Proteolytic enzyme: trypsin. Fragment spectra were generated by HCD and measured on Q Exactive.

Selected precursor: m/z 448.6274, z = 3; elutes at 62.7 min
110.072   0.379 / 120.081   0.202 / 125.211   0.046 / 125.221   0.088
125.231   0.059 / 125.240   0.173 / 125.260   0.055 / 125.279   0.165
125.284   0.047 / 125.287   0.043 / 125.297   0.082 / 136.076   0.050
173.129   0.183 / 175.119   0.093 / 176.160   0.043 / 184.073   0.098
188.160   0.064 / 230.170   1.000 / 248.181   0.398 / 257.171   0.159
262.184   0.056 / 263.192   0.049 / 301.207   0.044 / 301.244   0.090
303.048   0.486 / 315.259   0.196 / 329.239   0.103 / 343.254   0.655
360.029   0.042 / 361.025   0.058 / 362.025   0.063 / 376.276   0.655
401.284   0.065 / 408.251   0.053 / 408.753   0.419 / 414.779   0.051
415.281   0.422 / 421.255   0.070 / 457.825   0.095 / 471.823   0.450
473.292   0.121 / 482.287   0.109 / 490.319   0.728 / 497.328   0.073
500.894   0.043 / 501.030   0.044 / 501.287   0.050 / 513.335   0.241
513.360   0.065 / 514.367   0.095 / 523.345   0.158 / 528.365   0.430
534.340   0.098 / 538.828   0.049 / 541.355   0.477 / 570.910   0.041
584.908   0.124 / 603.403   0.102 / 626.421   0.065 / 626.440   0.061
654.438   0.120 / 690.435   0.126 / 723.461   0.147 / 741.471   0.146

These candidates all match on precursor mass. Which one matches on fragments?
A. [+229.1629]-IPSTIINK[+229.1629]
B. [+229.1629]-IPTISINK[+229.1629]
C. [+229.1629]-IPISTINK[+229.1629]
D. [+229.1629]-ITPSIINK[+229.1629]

Select B ([+229.1629]-IPTISINK[+229.1629]). Matches among the b and y ions: 5 for A, 8 for B, 5 for C and 6 for D.

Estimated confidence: 0.99
Fragment assignments: 230.170 (intact tag) | 315.259 (a1) | 343.254 (b1) | 376.276 (y1) | 473.292 (y2-NH3) | 490.319 (y2) | 513.360 (a3) | 523.345 (b3-H2O) | 541.355 (b3) | 603.403 (y3) | 626.440 (a4) | 654.438 (b4) | 690.435 (y4) | 723.461 (b5-H2O) | 741.471 (b5)